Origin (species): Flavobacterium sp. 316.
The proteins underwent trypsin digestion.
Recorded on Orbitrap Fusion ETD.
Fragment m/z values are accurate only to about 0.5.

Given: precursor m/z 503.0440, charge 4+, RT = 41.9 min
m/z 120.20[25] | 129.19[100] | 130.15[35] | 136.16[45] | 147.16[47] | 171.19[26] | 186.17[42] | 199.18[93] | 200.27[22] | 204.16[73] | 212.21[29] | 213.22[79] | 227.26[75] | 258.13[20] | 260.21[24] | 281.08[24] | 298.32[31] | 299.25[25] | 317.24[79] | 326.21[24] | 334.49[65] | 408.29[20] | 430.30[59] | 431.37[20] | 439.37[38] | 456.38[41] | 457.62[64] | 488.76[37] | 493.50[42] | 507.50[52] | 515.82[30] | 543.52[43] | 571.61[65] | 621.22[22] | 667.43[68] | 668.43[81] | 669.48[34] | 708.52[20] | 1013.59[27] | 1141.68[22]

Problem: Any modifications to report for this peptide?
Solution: No modification to report.

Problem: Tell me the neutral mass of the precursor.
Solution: 2008.147 Da; that is (m/z − 1.00728) times 4.

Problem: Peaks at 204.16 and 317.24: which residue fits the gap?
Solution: The distance between the peaks is 113.08, which fits the residue mass of leucine or isoleucine (L/I), 113.08.

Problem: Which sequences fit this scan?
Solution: LLAVHHENVQPDILILGK, 99%

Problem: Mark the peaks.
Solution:
m/z 129.19: y1-H2O
m/z 147.16: y1
m/z 186.17: y2-H2O
m/z 199.18: a2
m/z 204.16: y2
m/z 227.26: b2
m/z 298.32: b3
m/z 317.24: y3
m/z 430.30: y4
m/z 431.37: y4 isotope
m/z 507.50: b9++
m/z 543.52: y5
m/z 571.61: b10++ or y15+++
m/z 668.43: b12-H2O++
m/z 1013.59: b9
m/z 1141.68: b10